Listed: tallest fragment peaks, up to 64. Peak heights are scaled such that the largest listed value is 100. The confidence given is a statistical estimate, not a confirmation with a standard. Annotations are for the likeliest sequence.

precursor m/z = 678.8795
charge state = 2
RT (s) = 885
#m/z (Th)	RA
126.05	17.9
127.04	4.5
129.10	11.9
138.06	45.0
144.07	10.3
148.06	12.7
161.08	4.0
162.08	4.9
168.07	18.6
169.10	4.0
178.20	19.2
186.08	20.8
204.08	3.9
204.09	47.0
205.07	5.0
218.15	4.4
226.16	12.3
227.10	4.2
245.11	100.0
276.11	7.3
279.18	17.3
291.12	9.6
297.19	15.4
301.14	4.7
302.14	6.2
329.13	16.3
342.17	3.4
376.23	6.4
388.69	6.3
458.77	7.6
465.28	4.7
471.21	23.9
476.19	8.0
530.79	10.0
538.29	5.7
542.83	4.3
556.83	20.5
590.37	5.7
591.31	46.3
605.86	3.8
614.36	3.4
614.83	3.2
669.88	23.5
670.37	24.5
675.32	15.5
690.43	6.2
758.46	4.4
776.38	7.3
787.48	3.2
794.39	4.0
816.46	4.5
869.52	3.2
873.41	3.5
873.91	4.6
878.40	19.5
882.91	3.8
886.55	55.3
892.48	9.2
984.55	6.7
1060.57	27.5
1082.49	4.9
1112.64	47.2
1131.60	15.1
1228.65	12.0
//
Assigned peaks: 148.06 -> y1, 245.11 -> y2, 471.21 -> y4, 892.48 -> y8, 1060.57 -> y10, 530.79 -> y10²⁺, 1131.60 -> y11, 1228.65 -> y12, 614.83 -> y12²⁺, 226.16 -> b2, 297.19 -> b3, 465.28 -> b5, 690.43 -> b7, 787.48 -> b8, 886.55 -> b9, 1112.64 -> b11, 556.83 -> b11²⁺, 227.10 -> y2-H2O, 279.18 -> b3-H2O, 376.23 -> b4-H2O, 869.52 -> b9-NH3, 669.88 -> precursor-H2O²⁺, 169.10 -> internal PA, 590.37 -> internal PAPKPV, 670.37 -> precursor-H2O²⁺ isotope
Sequence: KPAPAPKPVPEPE
Confidence: near certain
Molecular formula: C63H101N15O18 | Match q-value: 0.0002 | From protein: EF1Bgamma class glutathione S-transferase (EF1Bgamma4, A9T682) | Location: 242-254 | Protein's organism: Physcomitrium patens | Neutral mass: 1355.744 Da

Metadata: Source organism: Physcomitrium patens. The workflow contained no protease digestion step. Instrument used: Q Exactive HF. Fragmentation used: HCD.